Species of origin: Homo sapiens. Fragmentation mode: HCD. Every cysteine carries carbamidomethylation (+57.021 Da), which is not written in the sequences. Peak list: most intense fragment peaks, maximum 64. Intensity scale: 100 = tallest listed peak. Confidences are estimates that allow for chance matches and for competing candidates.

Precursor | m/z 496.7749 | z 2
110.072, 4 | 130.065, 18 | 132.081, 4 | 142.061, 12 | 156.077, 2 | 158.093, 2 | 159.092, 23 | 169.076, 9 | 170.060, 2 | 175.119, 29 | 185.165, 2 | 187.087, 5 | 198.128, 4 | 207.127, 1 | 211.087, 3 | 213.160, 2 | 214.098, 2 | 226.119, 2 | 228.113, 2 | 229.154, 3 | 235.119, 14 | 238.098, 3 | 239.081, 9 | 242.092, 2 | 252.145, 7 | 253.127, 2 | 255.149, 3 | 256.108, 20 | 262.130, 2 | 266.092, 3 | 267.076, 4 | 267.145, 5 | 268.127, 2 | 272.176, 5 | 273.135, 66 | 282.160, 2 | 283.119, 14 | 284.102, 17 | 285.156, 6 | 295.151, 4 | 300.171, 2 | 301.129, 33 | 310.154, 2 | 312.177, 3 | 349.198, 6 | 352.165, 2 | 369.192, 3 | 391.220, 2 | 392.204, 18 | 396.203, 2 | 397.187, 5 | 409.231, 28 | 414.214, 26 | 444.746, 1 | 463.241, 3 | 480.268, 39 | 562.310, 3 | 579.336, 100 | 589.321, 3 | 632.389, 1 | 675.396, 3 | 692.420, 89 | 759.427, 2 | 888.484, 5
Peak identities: 110.072 [H immonium] | 158.093 [y1-17] | 159.092 [W immonium] | 175.119 [y1] | 185.165 [internal IV-28] | 213.160 [internal IV] | 235.119 [internal PH] | 272.176 [internal WI-28] | 273.135 [a2] | 283.119 [b2-18] | 284.102 [b2-17] | 295.151 [y2-17] | 300.171 [internal WI] | 301.129 [b2] | 312.177 [y2] | 391.220 [y3-18] | 392.204 [y3-17] | 396.203 [b3-18] | 397.187 [b3-17] | 409.231 [y3] | 414.214 [b3] | 463.241 [y4-17] | 480.268 [y4] | 562.310 [y5-17] | 579.336 [y5] | 675.396 [y6-17] | 692.420 [y6]
Matches:
- NWIVAPHR | 0.99
Mods: none
Chemical formula: C46H69N15O10
Intensity explained: 77%
Protein: Growth/differentiation factor 9 (GDF9, O60383)
Protein's organism: Homo sapiens
Neutral mass: 991.535 Da
Residues the ladder does not order: N1-W2